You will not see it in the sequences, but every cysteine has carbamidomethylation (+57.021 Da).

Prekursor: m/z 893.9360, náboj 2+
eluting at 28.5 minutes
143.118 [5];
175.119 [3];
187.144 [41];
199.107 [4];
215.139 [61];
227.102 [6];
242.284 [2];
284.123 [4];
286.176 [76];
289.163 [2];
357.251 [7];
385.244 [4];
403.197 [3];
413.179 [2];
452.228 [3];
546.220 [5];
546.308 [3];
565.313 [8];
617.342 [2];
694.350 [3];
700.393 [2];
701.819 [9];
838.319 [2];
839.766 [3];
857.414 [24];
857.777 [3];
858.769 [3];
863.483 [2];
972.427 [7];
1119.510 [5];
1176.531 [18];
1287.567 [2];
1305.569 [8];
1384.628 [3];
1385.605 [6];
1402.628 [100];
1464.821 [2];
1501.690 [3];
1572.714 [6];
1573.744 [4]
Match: TIAVPEGFDYELYNR
Match probability: 99%
Alternative assignments: none found
PTMs: none; Elemental formula: C82H119N19O26; Calculated monoisotopic mass: 1785.8574 Da; Mass error: +0.0 ppm; Share of listed intensity explained: 91%; Cleavages seen: 13 of 14; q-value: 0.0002; Protein match: UDP-arabinopyranose mutase 1 (RGP1, Q9SRT9); Order not fixed by the main ion series: T1-I2
Peak assignments: y1+ (175.119) | a2+ (187.144) | PE-CO internal (199.107) | b2+ (215.139) | PE internal (227.102) | PEG internal (284.123) | b3+ (286.176) | y2+ (289.163) | a4+ (357.251) | b4+ (385.244) | y3+ (452.228) | PEGFD internal (546.220) | y4+ (565.313) | y5+ (694.350) | y11++ (701.819) | y6+ (857.414) | y7+ (972.427) | y8+ (1119.510) | y9+ (1176.531) | y10-H2O+ (1287.567) | y10+ (1305.569) | y11-H2O+ (1384.628) | y11-NH3+ (1385.605) | y11+ (1402.628) | y12+ (1501.690) | y13+ (1572.714)

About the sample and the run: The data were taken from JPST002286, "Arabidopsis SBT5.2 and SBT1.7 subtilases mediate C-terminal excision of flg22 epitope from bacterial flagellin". Recorded for this sample: organism: Arabidopsis thaliana; strain: Columbia; material: native 2D gel piece of submerged culture medium; genotype: wild type; medium: B5 liquid medium with 1% sucrose; extract: in-gel Lys-C/trypsin digest. The protease here was trypsin. Spectra were acquired by HCD fragmentation; the instrument was Q Exactive.